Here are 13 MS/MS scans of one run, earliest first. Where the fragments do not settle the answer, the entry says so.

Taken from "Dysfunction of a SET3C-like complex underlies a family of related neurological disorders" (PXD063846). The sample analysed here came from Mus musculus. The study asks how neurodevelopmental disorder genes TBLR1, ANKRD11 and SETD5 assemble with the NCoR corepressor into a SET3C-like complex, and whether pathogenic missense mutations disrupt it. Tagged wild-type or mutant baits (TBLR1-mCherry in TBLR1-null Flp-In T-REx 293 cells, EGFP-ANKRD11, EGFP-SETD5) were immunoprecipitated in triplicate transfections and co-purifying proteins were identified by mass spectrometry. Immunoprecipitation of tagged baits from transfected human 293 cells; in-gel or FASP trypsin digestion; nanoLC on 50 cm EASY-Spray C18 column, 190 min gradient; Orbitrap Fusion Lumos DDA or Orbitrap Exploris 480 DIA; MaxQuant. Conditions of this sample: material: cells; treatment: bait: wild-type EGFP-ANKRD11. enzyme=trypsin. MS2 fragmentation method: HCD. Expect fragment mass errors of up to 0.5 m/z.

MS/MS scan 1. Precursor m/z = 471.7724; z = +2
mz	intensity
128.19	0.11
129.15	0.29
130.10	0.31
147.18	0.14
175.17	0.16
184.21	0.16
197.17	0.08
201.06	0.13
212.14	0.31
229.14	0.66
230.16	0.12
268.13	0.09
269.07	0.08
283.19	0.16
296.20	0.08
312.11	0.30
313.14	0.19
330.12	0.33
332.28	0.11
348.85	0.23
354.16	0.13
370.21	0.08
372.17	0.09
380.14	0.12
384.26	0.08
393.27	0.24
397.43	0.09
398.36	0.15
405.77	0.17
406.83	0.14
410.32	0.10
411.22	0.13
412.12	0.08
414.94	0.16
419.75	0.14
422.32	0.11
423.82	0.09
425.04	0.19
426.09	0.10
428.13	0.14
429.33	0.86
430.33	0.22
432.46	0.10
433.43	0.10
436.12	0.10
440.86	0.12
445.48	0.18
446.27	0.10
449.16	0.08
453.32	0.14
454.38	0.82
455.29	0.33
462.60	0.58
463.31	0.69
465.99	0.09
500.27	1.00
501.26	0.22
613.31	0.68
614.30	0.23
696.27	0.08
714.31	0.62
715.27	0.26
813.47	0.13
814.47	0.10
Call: NNTLAPK(+57.02)K, probability 45%; or NNTIAPK(+57.02)K, probability 45%
Annotated peaks (top candidate): 500.27: y4 | 429.33: y3 | 613.31: y5 | 229.14: b2 | 714.31: y6 | 462.60: parent-H2O++ | 330.12: b3 | 212.14: b2-NH3 | 312.11: b3-H2O | 129.15: y1-H2O | 715.27: y6 M+1 | 614.30: y5 M+1 | 501.26: y4 M+1 | 430.33: y3 M+1 | 414.94: y7++ | 147.18: y1 | 411.22: y3-H2O | 201.06: a2 | 332.28: y2 | 696.27: y6-H2O

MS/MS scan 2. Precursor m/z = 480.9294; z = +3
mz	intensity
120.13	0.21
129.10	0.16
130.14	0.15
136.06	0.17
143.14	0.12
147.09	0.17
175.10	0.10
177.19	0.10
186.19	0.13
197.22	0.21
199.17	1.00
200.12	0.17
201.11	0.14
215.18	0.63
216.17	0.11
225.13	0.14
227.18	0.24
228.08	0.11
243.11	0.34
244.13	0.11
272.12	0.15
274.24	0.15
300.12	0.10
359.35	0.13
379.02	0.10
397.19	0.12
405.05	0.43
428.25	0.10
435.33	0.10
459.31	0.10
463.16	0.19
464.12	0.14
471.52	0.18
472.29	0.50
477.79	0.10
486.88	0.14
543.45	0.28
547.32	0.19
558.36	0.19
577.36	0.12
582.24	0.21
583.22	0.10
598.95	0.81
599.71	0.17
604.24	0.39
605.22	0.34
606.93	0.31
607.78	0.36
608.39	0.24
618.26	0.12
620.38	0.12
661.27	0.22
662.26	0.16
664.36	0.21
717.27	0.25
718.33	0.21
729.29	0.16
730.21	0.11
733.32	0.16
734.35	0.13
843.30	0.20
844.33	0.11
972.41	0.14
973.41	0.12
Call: LIEIENFK(+57.02)SYK, probability 90%
PTMs: carbamidomethylation on K8
Elemental formula: C67H105N15O20
Share of listed intensity explained: 36%
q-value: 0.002
Species: Mus musculus
Annotated peaks: 199.17: a2 | 598.95: y9-H2O++ | 607.78: y9++ | 543.45: y8++ | 227.18: b2 | 120.13: imm F | 664.36: y10++ | 582.24: y4 | 843.30: y6 | 147.09: y1 | 136.06: imm Y | 729.29: y5 | 129.10: y1-H2O | 972.41: y7 | 486.88: y7++ | 397.19: y3 | 844.33: y6 M+1 | 583.22: y4 M+1

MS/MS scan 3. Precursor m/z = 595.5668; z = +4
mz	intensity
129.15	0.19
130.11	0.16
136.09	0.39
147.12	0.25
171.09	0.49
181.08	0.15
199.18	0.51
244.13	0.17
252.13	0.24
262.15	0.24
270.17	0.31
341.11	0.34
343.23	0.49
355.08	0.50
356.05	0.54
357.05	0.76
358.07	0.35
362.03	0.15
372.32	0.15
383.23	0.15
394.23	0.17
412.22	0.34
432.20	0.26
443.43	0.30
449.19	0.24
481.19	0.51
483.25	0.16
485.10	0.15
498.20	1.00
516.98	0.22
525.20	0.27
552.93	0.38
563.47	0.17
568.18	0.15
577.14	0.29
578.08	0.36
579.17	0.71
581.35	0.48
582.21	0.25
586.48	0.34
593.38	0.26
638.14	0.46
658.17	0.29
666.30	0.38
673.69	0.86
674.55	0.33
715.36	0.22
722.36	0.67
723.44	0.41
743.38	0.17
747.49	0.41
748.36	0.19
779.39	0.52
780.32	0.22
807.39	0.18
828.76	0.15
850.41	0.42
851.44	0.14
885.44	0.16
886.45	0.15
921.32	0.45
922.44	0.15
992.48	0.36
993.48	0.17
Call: LRLPLEYM(+15.99)AIC(+57.02)ALC(+57.02)AKDPVK via the M+2 peak, probability 99%
PTMs: oxidation on M8, carbamidomethylation on C11 and carbamidomethylation on C14
Elemental formula: C105H177N27O29S3
Share of listed intensity explained: 32%
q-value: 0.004
Species: Mus musculus
Annotated peaks: 673.69: y12++ | 722.36: b6 | 343.23: y3 | 581.35: y10++ | 638.14: y11++ | 723.44: b6 M+1 | 136.09: imm Y | 586.48: y5 | 270.17: b2 | 443.43: b7++ or y12-H2O+++ | 593.38: b5 | 147.12: y1 | 252.13: b2-H2O | 715.36: b12-H2O++ | 516.98: b8++ | 129.15: y1-H2O | 885.44: b7 | 362.03: b6++ | 828.76: y14++ | 383.23: b3

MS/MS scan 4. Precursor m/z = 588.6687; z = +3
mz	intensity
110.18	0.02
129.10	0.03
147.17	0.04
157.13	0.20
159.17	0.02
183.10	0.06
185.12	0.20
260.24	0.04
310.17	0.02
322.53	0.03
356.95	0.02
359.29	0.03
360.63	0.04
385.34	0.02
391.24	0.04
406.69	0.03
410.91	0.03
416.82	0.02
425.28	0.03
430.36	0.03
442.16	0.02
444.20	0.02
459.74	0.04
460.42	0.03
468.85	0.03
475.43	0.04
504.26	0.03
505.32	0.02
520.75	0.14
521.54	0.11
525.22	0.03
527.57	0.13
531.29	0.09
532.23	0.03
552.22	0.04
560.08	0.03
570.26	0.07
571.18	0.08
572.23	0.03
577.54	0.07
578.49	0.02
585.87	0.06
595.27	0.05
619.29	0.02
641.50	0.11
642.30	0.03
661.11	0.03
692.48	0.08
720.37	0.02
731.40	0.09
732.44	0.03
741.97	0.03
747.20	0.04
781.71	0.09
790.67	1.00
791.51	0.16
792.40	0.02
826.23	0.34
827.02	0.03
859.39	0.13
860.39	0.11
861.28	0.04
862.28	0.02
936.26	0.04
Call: IAPVH(+57.02)IDTESISALIK, probability 65%; or IAPVHID(+57.02)TESISALIK, probability 5%; or something unlisted, probability 30%
Annotated peaks (top candidate): 790.67: y14++ | 826.23: y15++ | 185.12: b2 | 157.13: a2 | 527.57: y14+++ | 531.29: y5 | 731.40: y7 | 692.48: y12++ | 595.27: y11++ | 260.24: y2 | 147.17: y1 | 129.10: y1-H2O | 741.97: y13++ | 732.44: y7 M+1 | 532.23: y5 M+1

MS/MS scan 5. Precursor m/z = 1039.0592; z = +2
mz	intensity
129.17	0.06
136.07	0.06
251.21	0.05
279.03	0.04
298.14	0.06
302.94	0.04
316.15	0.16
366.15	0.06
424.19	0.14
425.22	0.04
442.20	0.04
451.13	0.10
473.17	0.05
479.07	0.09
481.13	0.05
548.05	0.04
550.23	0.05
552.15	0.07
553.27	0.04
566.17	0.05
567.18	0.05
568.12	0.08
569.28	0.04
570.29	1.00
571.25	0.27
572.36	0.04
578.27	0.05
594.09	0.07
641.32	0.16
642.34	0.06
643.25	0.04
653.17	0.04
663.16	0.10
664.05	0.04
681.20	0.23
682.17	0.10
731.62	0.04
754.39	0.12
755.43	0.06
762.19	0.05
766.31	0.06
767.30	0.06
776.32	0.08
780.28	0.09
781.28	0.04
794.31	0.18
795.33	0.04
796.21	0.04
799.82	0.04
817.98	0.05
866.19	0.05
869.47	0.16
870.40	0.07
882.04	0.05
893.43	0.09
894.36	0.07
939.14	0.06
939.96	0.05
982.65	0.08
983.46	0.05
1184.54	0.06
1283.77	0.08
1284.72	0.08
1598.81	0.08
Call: LSDYSDIVTTLDLAPPTKK, probability 99%
PTMs: none
Elemental formula: C93H153N21O32
Share of listed intensity explained: 68%
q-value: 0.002
Species: Mus musculus
Annotated peaks: 570.29: y5 | 571.25: y5 M+1 | 681.20: b6 | 794.31: b7 | 316.15: b3 | 641.32: y6 | 869.47: y8 | 754.39: y7 | 682.17: b6 M+1 | 451.13: a4 | 663.16: b6-H2O | 893.43: b8 | 479.07: b4 | 776.32: b7-H2O | 982.65: y18++ or y9 | 1283.77: y12 | 1284.72: y12 M+1 | 1598.81: y15 | 870.40: y8 M+1 | 136.07: imm Y | 939.14: y17++ | 298.14: b3-H2O | 1184.54: y11 | 755.43: y7 M+1 | 766.31: a7 | 566.17: b5 | 473.17: y4 | 795.33: b7 M+1 | 664.05: b6-H2O M+1 | 653.17: a6 | 799.82: y15++

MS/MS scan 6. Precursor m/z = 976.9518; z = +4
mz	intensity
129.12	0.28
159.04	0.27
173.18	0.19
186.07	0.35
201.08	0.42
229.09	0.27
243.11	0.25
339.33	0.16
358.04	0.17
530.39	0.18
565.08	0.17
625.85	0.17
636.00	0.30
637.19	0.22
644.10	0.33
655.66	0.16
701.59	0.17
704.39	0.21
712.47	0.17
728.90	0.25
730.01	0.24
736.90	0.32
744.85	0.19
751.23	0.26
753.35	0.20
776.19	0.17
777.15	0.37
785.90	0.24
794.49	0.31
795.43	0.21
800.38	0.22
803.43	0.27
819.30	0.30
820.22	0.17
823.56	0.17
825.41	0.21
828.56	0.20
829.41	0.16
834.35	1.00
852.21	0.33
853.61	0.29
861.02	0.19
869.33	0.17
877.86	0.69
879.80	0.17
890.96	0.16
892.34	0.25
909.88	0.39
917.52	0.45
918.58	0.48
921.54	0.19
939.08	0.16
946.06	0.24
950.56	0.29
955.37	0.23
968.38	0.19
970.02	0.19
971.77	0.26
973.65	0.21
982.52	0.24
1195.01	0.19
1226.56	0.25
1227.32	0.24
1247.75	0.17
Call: none found

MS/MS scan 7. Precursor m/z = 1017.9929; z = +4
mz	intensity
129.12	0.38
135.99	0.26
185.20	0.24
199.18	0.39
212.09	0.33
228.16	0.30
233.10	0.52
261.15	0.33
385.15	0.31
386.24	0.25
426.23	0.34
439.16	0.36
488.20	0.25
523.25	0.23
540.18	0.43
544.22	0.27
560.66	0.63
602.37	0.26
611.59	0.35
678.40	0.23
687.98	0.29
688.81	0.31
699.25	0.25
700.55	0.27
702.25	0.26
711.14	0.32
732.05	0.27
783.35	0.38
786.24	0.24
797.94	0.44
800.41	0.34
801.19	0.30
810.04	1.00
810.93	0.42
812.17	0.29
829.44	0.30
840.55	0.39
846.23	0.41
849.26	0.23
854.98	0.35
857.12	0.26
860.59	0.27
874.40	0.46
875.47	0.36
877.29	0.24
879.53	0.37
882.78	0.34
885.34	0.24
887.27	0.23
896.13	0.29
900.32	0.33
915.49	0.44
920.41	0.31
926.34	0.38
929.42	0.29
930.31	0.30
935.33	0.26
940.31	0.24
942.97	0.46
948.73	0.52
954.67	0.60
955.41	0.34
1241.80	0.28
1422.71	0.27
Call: QTQFGGLNTPYPGGLNTPYPGGMTPGLMTPGTGELDM(+15.99)RK via the M+1 peak, probability 55%; or something unlisted, probability 45%
Annotated peaks: 810.04: y15++ | 954.67: y28+++ or y18++ | 846.23: b8 | 129.12: y1-H2O | 212.09: b2-H2O | 930.31: b9-NH3 | 687.98: y20+++ | 929.42: b9-H2O | 544.22: b5-H2O | 860.59: y16++ | 135.99: imm Y | 488.20: b4-NH3 | 678.40: y5

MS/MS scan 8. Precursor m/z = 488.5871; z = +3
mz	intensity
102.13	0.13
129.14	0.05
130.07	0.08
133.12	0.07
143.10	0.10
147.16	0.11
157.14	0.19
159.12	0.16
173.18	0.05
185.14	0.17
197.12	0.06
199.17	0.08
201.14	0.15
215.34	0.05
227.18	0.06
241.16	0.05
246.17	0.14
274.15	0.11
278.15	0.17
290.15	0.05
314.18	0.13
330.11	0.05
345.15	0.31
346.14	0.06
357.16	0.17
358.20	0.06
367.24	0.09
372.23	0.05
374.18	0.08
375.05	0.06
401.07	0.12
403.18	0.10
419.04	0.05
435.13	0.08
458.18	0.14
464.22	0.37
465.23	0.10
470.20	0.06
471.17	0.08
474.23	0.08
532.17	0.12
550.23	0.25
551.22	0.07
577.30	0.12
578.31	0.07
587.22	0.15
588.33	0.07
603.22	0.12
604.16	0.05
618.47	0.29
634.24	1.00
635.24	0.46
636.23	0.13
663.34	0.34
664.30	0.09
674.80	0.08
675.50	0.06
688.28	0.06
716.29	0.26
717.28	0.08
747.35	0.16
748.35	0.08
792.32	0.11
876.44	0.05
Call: AIC(+57.02)IEEIGIWMK via the M+1 peak, probability 99%
PTMs: carbamidomethylation on C3
Elemental formula: C66H107N15O18S2
Share of listed intensity explained: 51%
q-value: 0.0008
Species: Mus musculus
Annotated peaks: 634.24: y5 | 635.24: y5 M+1 | 464.22: y3 | 345.15: b3 | 716.29: b6 | 157.14: a2 | 185.14: b2 | 278.15: y2 | 159.12: imm W | 747.35: y6 | 587.22: b5 | 458.18: b4 | 577.30: y4 | 147.16: y1 | 465.23: y3 M+1 | 748.35: y6 M+1 | 130.07: y1-NH3 | 717.28: b6 M+1 | 374.18: y6++ | 588.33: b5 M+1 | 876.44: y7 | 129.14: y1-H2O

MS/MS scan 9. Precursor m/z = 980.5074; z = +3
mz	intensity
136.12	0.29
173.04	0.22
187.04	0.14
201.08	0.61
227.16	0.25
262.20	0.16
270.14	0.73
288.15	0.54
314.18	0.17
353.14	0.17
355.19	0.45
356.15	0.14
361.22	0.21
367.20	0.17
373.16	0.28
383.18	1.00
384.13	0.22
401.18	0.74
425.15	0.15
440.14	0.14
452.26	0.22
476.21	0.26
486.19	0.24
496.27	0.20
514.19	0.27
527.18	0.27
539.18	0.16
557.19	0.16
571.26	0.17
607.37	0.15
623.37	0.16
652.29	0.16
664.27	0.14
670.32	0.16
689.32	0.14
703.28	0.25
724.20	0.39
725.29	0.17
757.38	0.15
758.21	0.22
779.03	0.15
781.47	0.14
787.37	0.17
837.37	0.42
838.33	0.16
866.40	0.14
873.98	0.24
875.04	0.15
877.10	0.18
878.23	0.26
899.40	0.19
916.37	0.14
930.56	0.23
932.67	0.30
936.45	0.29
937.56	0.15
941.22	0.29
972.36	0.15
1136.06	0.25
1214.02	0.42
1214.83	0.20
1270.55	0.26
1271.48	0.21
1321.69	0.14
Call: AESLIGVYPEQGDC(+57.02)VISK(+57.02)VLTFDLTK, probability 70%; or something unlisted, probability 30%
Annotated peaks: 383.18: b4-H2O | 401.18: b4 | 270.14: b3-H2O | 201.08: b2 | 288.15: b3 | 837.37: y7 | 1214.02: y21++ | 724.20: y6 | 136.12: imm Y | 941.22: y16++ | 936.45: y8 | 373.16: a4 | 514.19: b5 | 476.21: y4 | 703.28: y18+++ | 1136.06: y19++ | 486.19: a5 | 930.56: b9 | 173.04: a2 | 384.13: b4-H2O M+1 | 361.22: y3 | 496.27: b5-H2O | 877.10: y15++ | 725.29: y6 M+1 | 571.26: b6 | 623.37: y5 | 670.32: b7 | 838.33: y7 M+1 | 652.29: b7-H2O | 937.56: y8 M+1 | 866.40: b16++ | 1321.69: y11

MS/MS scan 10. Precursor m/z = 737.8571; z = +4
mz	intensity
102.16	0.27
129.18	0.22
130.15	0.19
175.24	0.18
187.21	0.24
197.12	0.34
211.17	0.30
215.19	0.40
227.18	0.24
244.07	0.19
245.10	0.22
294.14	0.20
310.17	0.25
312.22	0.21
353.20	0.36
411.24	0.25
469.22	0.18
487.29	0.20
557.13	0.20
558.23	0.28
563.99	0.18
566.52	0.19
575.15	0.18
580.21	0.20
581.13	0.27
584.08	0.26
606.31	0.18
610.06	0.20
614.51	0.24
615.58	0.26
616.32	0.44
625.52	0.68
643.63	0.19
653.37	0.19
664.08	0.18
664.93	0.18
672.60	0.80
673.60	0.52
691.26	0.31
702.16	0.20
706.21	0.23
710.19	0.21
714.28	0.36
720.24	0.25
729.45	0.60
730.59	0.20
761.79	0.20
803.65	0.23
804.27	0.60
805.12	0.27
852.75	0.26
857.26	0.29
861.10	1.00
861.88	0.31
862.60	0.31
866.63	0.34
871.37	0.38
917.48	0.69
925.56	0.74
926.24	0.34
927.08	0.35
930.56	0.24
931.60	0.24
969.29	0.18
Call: ELQENQDEIENMMNAIFK(+57.02)GVFVHR, probability 70%; or something unlisted, probability 30%
Annotated peaks: 861.10: y14++ | 925.56: y15++ | 804.27: y13++ | 215.19: a2 | 714.28: y6 | 353.20: b3-H2O | 857.26: b7 | 558.23: y4 | 411.24: y3 | 312.22: y2 | 294.14: y2-H2O | 175.24: y1 | 969.29: b8-NH3

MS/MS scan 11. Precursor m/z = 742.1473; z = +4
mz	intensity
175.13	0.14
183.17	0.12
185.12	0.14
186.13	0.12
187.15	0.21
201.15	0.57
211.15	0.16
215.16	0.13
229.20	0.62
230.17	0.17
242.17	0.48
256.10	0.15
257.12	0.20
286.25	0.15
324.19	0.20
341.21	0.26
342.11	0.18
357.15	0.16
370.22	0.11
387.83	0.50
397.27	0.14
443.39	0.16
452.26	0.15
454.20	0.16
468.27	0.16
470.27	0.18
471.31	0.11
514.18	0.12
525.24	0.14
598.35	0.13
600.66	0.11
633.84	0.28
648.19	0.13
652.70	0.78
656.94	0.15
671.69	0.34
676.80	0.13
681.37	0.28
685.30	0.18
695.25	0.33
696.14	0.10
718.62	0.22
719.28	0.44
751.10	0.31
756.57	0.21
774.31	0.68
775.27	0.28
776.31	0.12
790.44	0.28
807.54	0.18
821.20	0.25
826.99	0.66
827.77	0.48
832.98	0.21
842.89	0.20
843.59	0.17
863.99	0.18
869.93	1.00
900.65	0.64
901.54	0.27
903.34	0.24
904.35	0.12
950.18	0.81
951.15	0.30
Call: EVIQQTLAAIVDAIK(+57.02)LDAIEPYHSDR, probability 65%; or EVIQQTLAAIVDAIKLD(+57.02)AIEPYHSDR, probability 5%; or something unlisted, probability 30%
Annotated peaks (top candidate): 950.18: y16++ | 774.31: y6 | 900.65: y15++ | 229.20: b2 | 201.15: a2 | 387.83: y6++ | 671.69: y17+++ | 695.25: y18+++ | 751.10: y12++ | 681.37: b6-H2O | 775.27: y6 M+1 | 633.84: y16+++ | 903.34: y7 | 832.98: y22+++ | 324.19: b3-H2O | 842.89: y14++ | 807.54: y13++ | 470.27: b4 | 211.15: b2-H2O | 452.26: b4-H2O or y7++ | 175.13: y1 | 676.80: b13++ | 598.35: b5 | 514.18: y4 | 904.35: y7 M+1

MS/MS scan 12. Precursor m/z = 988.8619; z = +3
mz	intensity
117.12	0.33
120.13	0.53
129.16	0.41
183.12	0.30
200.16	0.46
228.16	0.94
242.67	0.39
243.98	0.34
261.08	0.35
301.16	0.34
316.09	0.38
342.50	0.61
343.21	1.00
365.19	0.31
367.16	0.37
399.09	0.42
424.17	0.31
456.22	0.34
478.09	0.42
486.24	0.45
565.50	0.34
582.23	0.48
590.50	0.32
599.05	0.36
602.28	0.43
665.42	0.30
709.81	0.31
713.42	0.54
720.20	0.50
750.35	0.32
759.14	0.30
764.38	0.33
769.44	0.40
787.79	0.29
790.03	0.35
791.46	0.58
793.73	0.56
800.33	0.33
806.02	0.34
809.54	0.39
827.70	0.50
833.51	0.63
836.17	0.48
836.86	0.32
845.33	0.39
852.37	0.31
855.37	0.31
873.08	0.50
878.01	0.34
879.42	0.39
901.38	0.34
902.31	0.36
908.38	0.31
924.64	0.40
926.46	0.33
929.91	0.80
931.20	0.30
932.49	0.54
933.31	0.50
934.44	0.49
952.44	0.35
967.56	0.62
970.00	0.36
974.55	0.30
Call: VQDIEQLKDVKEC(+57.02)LWFVLEILM(+15.99)AK via the M+1 peak, probability 90%
PTMs: carbamidomethylation on C13 and oxidation on M22
Elemental formula: C135H219N31O39S2
Share of listed intensity explained: 23%
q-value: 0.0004
Species: Mus musculus
Annotated peaks: 343.21: b3 | 228.16: b2 | 833.51: y7 | 713.42: b6 or b12++ | 932.49: y8 | 120.13: imm F | 200.16: a2 or y2-H2O | 478.09: y4 or b8++ | 456.22: b4 | 365.19: y3 | 183.12: y3++ | 787.79: y19-H2O+++

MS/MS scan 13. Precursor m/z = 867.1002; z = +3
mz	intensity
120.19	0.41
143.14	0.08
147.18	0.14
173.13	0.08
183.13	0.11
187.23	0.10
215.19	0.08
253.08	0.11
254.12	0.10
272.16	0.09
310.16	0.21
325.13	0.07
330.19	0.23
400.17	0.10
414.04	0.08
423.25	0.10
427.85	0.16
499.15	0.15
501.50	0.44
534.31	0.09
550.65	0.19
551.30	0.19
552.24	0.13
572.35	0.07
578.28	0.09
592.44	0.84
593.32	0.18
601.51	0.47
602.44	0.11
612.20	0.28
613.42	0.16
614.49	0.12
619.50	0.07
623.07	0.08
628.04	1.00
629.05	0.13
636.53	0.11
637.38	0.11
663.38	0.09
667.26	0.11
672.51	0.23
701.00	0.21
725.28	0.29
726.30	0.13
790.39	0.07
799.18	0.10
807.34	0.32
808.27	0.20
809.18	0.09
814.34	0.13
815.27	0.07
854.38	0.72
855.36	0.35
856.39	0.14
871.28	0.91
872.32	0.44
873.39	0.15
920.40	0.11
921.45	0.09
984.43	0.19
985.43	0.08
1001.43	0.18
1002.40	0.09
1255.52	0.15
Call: no peptide assigned